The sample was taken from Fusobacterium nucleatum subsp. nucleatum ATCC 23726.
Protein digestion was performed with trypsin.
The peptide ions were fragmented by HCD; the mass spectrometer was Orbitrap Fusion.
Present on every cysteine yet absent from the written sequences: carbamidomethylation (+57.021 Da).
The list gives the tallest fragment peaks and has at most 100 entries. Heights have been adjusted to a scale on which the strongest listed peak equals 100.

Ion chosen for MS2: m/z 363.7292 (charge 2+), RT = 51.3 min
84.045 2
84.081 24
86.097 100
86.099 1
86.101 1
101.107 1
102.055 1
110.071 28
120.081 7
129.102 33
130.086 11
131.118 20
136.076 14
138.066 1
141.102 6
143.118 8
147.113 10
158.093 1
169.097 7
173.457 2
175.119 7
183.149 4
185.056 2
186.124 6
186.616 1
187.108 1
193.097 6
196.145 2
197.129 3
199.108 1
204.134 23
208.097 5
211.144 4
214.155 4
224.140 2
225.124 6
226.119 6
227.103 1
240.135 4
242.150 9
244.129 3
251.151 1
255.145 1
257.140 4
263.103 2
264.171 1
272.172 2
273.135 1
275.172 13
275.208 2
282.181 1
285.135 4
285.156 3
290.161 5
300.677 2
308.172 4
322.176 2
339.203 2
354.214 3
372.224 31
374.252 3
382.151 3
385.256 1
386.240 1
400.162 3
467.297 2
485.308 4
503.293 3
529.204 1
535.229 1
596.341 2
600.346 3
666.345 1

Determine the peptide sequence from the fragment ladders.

The neutral mass calculated from the precursor m/z 363.7292 and charge 2+ is 725.444 Da.

y-ion ladder, read starting at the C-terminus, from H2O plus a proton (19.018):
y1 147.113: +128.095 = K
y2 204.134: +57.021 = G
y3 275.172: +71.038 = A
y4 372.224: +97.052 = P
y5 485.308: +113.084 = L/I
Gap between the last y ion and the whole peptide (MH+): 241.14 = a gap that may be L/I + Q (this step gives no order)

So far the sequence reads <gap 241.14>LPAGK, with masses in place of the unread parts. L = Leu or Ile.

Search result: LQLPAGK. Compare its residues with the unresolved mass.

LQ accounts for the 241.14 gap (calc. 241.143).
Peptide mass: 725.444 Da (calculated).

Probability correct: 0.98
Ion assignments: 84.045 Q-NH3 immonium | 84.081 K-NH3 immonium | 86.097 L/I immonium | 101.107 K immonium | 129.102 y1-H2O | 130.086 y1-NH3 | 141.102 PA-CO internal | 147.113 y1 | 169.097 PA internal | 183.149 LP-CO internal | 186.124 y2-H2O | 186.616 y4²⁺ | 187.108 y2-NH3 | 204.134 y2 | 211.144 LP internal | 214.155 a2 | 224.140 b2-H2O | 225.124 b2-NH3 | 226.119 PAG internal | 242.150 b2 | 275.172 y3 | 282.181 LPA internal | 339.203 QLP internal | 354.214 y4-H2O | 372.224 y4 | 485.308 y5 | 596.341 y6-NH3